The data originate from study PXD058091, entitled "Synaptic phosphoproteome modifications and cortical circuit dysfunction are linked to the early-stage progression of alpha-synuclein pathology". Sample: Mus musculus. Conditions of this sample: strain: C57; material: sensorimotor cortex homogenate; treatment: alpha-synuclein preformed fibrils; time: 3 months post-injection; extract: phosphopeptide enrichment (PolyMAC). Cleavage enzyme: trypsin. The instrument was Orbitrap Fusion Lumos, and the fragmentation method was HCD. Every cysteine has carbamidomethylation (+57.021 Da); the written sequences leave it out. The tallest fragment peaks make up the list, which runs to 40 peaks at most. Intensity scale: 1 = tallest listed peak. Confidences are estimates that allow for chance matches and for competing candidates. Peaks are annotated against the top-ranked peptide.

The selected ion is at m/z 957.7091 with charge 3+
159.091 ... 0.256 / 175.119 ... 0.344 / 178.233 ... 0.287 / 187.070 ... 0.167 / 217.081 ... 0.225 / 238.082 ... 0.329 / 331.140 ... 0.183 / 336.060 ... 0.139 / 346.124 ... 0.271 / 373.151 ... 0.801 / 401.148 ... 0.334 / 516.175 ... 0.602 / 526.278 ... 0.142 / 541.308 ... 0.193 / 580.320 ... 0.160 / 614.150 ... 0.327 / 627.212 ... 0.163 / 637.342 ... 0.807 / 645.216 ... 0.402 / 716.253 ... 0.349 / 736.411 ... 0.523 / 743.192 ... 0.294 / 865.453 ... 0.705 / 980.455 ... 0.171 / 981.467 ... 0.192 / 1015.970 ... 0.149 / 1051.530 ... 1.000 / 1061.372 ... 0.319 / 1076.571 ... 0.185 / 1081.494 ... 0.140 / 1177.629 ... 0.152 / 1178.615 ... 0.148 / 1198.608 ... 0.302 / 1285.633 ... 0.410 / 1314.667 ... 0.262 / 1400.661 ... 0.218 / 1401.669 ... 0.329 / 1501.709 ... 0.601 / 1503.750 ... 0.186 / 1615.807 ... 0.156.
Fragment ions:
- y1 +R, 175.119
- y4 +NYK, 580.320
- y5 +G, 637.342
- y6 +V, 736.411
- y7 +E, 865.453
- y8 +W, 1051.530
- y9 +F, 1198.608
- y10 +S, 1285.633
- y11 +D, 1400.661
- y12 +T, 1501.709
- y16²⁺, 980.455
- y17²⁺ +A, 1015.970
- b3-H3PO4, 336.060
- b5-H3PO4, 614.150
- b6-H3PO4, 743.192
- internal-SE, 217.081
- internal-SEE, 346.124
- immonium W, 159.091
- y11+i, 1401.669
First choice: (ac)-S(ph)GS(ph)YDEASEEITDSFWEVGNYKR
ID confidence: medium, 80%
Close rivals: (ac)-SGS(ph)Y(ph)DEASEEITDSFWEVGNYKR (very low, 10%); (ac)-S(ph)GSY(ph)DEASEEITDSFWEVGNYKR (very low, 10%)
Positional isomers that this scan does not fully resolve.
From protein: Protein kinase C and casein kinase substrate in neurons protein 1 (Pacsin1, Q61644) | Precursor neutral mass: 2870.105 Da